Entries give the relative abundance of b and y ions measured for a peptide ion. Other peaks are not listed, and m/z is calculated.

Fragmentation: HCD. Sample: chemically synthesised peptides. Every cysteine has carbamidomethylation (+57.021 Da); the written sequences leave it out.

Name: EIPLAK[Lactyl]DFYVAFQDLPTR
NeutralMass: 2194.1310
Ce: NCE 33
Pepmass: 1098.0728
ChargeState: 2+
x: [175.119, 243.134, 340.187, 373.219, 486.303, 601.330, 729.389, 876.457, 947.495, 1033.552, 1046.563, 1209.626, 1356.695, 1471.722, 1671.838, 1742.875]
y: [65, 28, 11, 74, 100, 10, 21, 30, 82, 22, 55, 41, 35, 61, 16, 9]
ann: ["y1", "b2", "b3", "y3", "y4", "y5", "y6", "y7", "y8", "y17^2+", "y9", "y10", "y11", "y12", "y13", "y14"]

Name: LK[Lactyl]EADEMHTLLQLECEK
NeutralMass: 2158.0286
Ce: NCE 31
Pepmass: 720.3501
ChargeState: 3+
x: [147.113, 276.155, 314.207, 436.186, 443.250, 445.202, 514.287, 564.255, 620.798, 629.314, 677.340, 758.357, 1032.539, 1127.504, 1133.587, 1270.646]
y: [61, 23, 100, 8, 21, 9, 6, 19, 4, 4, 4, 3, 4, 7, 3, 1]
ann: ["y1", "y2", "b2", "y3", "b3", "b7^2+", "b4", "b9^2+", "b10^2+", "b5", "b11^2+", "b6", "y8", "b9", "y9", "y10"]

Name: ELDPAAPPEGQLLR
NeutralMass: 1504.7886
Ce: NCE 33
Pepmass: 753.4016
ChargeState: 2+
x: [175.119, 243.134, 288.203, 358.161, 406.735, 455.261, 586.367, 597.288, 812.462, 909.515, 980.552, 1051.589, 1148.642]
y: [26, 4, 4, 6, 9, 40, 10, 9, 19, 100, 12, 6, 19]
ann: ["y1", "b2", "y2", "b3", "y7^2+", "y8^2+", "y5", "b6", "y7", "y8", "y9", "y10", "y11"]

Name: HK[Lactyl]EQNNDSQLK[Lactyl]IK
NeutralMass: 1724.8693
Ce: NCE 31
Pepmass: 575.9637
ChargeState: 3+
x: [147.113, 260.197, 298.145, 338.182, 355.167, 412.188, 460.313, 467.225, 469.702, 509.282, 513.218, 573.397, 595.283, 633.789, 701.456, 709.326, 788.488, 790.389, 823.369, 903.515, 938.396, 1017.557, 1025.428, 1131.600, 1153.487, 1266.571, 1466.687]
y: [100, 41, 16, 66, 18, 14, 72, 22, 23, 2, 7, 45, 42, 5, 20, 46, 66, 2, 9, 23, 4, 1, 1, 1, 3, 1, 2]
ann: ["y1", "y2", "b4^2+", "b2", "b5^2+", "b6^2+", "y3", "b3", "b7^2+", "y8^2+", "b8^2+", "y4", "b4", "b10^2+", "y5", "b5", "y6", "b12^2+", "b6", "y7", "b7", "y8", "b8", "y9", "b9", "b10", "b11"]

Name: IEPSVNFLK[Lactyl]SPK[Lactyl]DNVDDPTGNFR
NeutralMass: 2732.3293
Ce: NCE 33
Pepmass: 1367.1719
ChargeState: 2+
x: [175.119, 243.134, 322.187, 493.252, 594.299, 640.330, 691.352, 787.398, 806.379, 921.406, 1020.474, 1134.517, 1249.544, 1449.661, 1546.713, 1633.745, 1833.861, 1946.945]
y: [5, 7, 3, 4, 2, 4, 100, 5, 21, 6, 4, 12, 5, 3, 28, 24, 8, 5]
ann: ["y1", "b2", "y2", "y4", "y5", "b6", "y6", "b7", "y7", "y8", "y9", "y10", "y11", "y12", "y13", "y14", "y15", "y16"]